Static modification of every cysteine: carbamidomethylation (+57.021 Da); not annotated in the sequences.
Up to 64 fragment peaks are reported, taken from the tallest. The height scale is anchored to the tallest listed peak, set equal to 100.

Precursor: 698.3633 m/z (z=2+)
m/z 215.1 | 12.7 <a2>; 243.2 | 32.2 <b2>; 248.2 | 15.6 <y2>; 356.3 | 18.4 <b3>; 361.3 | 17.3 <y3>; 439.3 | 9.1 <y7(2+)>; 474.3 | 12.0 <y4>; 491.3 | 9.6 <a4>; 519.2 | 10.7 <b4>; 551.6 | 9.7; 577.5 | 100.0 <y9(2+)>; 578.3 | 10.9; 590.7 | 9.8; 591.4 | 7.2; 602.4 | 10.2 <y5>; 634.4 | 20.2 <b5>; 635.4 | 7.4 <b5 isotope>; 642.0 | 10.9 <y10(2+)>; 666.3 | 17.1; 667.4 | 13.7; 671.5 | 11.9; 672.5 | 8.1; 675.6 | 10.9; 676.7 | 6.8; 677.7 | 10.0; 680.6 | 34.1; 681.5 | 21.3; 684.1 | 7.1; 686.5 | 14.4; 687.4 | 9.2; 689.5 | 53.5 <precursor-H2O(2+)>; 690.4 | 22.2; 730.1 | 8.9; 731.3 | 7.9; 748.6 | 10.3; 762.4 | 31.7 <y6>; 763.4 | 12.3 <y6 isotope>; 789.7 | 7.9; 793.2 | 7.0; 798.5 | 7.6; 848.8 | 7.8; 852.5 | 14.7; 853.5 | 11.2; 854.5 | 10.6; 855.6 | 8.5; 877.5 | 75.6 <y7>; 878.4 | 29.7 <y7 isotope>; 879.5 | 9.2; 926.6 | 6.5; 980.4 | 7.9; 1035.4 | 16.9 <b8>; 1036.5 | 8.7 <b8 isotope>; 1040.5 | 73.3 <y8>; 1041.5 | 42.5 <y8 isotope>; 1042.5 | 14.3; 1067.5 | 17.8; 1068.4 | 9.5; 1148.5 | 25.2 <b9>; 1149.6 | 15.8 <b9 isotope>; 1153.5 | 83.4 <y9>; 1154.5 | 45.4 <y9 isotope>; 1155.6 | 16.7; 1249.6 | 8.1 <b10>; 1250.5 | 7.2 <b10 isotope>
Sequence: IELYDCQLITK - 99%
Modifications: only the fixed ones; Precursor error: +0.4 ppm; Explained intensity: 67%; Cleavages seen: 10 of 10; Observed mass: 1394.712 Da; Order not fixed by the main ion series: none

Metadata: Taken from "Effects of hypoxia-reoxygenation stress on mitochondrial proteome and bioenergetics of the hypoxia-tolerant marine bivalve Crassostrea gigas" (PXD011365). The sample under study is from Magallana gigas. Proteolysis was carried out with trypsin. Fragment masses are of low resolution, good to about 0.5 m/z.